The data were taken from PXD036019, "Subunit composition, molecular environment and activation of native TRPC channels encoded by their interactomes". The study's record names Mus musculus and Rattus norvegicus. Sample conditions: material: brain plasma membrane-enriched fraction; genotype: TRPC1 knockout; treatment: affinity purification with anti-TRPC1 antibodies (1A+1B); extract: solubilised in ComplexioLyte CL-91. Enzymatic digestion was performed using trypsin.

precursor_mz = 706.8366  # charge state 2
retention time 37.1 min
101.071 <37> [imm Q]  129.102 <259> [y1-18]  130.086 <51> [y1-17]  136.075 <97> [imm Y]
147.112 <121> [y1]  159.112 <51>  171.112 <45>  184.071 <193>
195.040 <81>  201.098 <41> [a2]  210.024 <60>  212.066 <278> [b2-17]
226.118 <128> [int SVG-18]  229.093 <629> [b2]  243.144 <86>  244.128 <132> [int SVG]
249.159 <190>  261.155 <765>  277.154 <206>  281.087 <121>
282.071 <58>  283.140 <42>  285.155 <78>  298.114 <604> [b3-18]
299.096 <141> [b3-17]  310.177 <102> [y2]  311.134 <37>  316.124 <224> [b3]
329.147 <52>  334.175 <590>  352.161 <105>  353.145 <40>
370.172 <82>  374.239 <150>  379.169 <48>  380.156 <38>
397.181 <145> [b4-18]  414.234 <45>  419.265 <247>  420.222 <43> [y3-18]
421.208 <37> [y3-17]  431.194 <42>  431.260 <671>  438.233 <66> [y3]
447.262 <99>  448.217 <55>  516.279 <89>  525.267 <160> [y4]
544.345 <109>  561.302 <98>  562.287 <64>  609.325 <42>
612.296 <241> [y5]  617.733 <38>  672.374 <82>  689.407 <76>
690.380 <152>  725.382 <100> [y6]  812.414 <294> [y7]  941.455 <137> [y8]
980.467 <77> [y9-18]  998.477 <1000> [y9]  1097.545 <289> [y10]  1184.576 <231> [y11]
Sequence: NNSVGESLSSQYK [0.99]
PTMs: none
Molecular formula: C58H93N17O24
Monoisotopic mass: 1411.6579 Da
Error: +0.5 ppm
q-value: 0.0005
Neutral mass: 1411.659 Da
Order taken from the database: none